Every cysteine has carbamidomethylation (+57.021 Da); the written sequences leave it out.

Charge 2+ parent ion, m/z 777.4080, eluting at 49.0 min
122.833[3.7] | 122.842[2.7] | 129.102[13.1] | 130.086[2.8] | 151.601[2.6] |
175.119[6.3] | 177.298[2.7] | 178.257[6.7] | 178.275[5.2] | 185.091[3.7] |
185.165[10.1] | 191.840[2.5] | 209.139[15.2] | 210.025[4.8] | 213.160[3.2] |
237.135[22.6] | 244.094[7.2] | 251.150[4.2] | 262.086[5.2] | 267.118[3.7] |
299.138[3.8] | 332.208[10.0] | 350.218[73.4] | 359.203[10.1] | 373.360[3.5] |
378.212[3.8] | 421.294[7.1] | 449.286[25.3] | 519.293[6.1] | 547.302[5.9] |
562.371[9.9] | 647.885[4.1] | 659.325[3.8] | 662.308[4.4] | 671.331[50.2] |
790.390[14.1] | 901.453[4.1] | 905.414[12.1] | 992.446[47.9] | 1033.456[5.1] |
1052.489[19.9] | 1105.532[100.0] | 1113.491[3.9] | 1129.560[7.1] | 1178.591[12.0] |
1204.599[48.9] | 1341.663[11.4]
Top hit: VIHVLSDNELCVR
Probability: 99%
PTMs: only the fixed ones; Calculated mass: 1552.8032 Da; Intensity explained: 76%; Bond coverage: 8 of 12; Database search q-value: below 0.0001; Organism: Mus musculus; Precursor neutral mass: 1552.801 Da; Residues the ladder does not order: V1-I2, N8-E9, L10-V12
Fragment annotation:
175.119	y1
185.165	a2
209.139	int(HV-CO)
213.160	b2
237.135	int(HV)
244.094	int(NE)
251.150	int(IH)
332.208	b3-H2O
350.218	b3
421.294	a4
449.286	b4
547.302	y4
562.371	b5
671.331	y11²⁺
790.390	y6
905.414	y7
992.446	y8
1105.532	y9
1204.599	y10
1341.663	y11

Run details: Material from Mus musculus was analysed. Conditions of this sample: material: kidney; time: adult; extract: 80S ribosome (monosome) proteins. The enzyme used for digestion was trypsin. Peptides were fragmented with HCD and the spectra were recorded on Orbitrap Fusion Lumos.